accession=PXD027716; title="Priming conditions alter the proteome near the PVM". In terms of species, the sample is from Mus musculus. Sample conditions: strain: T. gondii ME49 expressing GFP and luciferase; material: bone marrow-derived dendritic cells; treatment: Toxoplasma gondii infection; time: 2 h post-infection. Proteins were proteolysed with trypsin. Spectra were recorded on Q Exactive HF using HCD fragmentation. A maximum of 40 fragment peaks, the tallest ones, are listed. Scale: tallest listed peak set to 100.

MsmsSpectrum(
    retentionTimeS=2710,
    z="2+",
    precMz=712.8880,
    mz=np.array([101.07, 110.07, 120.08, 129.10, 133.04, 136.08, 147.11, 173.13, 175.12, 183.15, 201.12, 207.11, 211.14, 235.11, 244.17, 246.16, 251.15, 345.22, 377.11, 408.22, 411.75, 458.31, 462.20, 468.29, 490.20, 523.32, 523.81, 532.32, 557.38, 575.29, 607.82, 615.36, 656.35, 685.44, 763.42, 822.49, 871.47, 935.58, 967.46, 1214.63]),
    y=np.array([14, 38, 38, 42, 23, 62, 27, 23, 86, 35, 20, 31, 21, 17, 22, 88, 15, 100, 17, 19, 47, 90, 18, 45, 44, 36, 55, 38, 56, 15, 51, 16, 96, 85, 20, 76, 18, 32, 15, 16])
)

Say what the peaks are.
101.07: imm(Q), 110.07: imm(H), 175.12: y1, 183.15: a2, 211.14: b2, 246.16: y2, 251.15: internal-LH, 345.22: y3, 377.11: internal-PC(+47.98)Q, 411.75: y7++, 458.31: y4, 462.20: a4, 468.29: y8++, 490.20: b4, 523.81: y9-NH3++, 532.32: y9++, 557.38: y5, 607.82: y10++, 656.35: y11++, 685.44: y6, 822.49: y7, 935.58: y8, 967.46: b8, 1214.63: y10

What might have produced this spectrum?
LPC(+47.98)QLHQVIVAR (confidence 90%)

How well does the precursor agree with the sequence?
The deviation from the calculated m/z of 712.8876 is +0.6 ppm.